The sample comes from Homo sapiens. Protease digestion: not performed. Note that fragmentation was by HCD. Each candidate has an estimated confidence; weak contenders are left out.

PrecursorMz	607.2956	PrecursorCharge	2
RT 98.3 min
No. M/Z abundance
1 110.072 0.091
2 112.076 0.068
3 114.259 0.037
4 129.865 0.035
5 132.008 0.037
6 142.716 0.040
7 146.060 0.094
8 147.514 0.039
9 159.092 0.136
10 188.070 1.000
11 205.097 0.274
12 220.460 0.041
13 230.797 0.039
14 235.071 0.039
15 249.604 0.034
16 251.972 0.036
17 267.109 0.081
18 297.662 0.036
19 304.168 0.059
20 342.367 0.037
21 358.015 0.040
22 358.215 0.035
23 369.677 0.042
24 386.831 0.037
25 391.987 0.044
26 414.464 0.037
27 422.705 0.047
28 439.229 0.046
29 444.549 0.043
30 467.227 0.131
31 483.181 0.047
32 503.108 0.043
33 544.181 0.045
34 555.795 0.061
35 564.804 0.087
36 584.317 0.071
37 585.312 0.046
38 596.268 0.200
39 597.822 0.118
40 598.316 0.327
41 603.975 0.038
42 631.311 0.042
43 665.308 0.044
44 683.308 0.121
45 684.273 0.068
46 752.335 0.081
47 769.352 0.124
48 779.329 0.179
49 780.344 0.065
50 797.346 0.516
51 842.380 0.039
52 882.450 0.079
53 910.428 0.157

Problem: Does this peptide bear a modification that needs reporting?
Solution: No.

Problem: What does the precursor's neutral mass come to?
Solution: Applying (m/z − 1.00728) × 2 yields 1212.577 Da.

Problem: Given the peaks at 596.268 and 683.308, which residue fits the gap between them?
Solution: For a gap of 87.040, the match is serine (S), with residue mass 87.032.

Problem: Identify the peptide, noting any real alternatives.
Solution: ISEHESNLVW (confidence 99%)

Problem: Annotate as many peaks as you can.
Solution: [(110.07, "immonium H"), (159.09, "immonium W"), (205.10, "y1"), (304.17, "y2"), (439.23, "a4"), (467.23, "b4"), (596.27, "b5"), (683.31, "b6"), (769.35, "a7"), (779.33, "b7-H2O"), (797.35, "b7"), (910.43, "b8")]